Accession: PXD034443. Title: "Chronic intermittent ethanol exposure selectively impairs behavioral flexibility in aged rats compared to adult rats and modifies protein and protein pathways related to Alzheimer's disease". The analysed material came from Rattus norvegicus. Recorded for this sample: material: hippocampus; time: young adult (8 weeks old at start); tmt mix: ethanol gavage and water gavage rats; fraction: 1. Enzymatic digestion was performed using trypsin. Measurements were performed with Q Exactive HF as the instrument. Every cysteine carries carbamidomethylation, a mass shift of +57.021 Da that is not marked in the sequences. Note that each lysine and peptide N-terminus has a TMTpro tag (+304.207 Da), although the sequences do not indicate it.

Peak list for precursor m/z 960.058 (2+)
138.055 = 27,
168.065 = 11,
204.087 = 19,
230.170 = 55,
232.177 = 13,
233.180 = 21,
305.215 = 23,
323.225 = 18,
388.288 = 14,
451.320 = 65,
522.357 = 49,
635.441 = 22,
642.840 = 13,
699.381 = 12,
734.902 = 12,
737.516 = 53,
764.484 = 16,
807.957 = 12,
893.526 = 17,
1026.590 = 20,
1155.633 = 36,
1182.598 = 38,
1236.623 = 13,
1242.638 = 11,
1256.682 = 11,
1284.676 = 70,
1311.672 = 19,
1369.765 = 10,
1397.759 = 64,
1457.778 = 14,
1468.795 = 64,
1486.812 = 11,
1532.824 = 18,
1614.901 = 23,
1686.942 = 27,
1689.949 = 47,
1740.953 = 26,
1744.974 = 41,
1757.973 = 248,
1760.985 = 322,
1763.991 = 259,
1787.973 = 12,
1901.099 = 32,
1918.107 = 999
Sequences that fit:
1. KCEEEIAK: firm, 99%
Molecular formula: C65[13C]21H146N14[15N]6O25S
Theoretical neutral mass: 1918.1015 Da
Matched intensity: 21%
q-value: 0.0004
Taxon: Rattus norvegicus
Stretches of unproven order: C2-E3
Matched peaks: b(5) 1284.676, y(1) 451.320, b(6) 1397.759, b(7) 1468.795, b(1) 737.516, y(2) 522.357, y(7) 1182.598, b(4) 1155.633, whole tag 305.215, y(3) 635.441, b(3) 1026.590, y(5) 893.526, y(4) 764.484, b(5)++ 642.840, b(7)++ 734.902, b(6)++ 699.381, a(5) 1256.682, a(6) 1369.765